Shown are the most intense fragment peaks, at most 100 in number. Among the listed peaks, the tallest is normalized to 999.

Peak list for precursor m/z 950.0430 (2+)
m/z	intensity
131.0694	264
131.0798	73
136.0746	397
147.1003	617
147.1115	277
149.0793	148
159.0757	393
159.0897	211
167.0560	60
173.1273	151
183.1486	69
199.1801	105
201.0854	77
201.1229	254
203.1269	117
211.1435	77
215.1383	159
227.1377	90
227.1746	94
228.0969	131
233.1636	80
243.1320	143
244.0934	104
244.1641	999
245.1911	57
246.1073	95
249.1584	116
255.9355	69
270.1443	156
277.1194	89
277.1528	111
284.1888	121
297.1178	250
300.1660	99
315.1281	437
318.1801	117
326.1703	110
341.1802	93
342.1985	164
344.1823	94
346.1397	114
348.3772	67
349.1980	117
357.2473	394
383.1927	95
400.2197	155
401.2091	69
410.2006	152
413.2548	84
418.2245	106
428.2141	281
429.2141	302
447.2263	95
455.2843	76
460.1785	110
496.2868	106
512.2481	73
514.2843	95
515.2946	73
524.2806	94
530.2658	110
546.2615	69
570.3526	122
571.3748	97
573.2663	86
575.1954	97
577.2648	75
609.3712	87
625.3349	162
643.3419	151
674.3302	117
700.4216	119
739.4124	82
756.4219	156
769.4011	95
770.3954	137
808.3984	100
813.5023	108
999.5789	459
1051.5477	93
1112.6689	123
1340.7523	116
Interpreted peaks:
mz,ion
147.1115,y1
244.1641,y2
357.2473,y3
571.3748,y5
700.4216,y6
813.5023,y7
999.5789,y8
1112.6689,y9
159.0757,b2
246.1073,b3
674.3302,b7
227.1377,y2-NH3
228.0969,b3-H2O
315.1281,b4-H2O
428.2141,b5-H2O
769.4011,b8-H2O
131.0798,a2
326.1703,internal-LET-H2O
342.1985,internal-LLD
344.1823,internal-LET
413.2548,internal-LIW
455.2843,internal-LLDL
159.0897,immonium W
Rank 1: SASSLLDLIWLETILPK 99%
Modified residues: none
Theoretical neutral mass: 1898.0765 Da
Precursor error: -2.6 ppm
Share of listed intensity explained: 40%
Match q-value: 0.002
Residues the ladder does not order: S1-A2, S4-D7, T13-I14

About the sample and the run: The sample analysed here came from Sus scrofa domesticus. Experimental condition: material: heart tissue (left ventricle); treatment: control (normobaric ventilation); extract: Triton X-100 soluble supernatant. For digestion, trypsin was used. MS/MS on Q Exactive, fragmentation by HCD.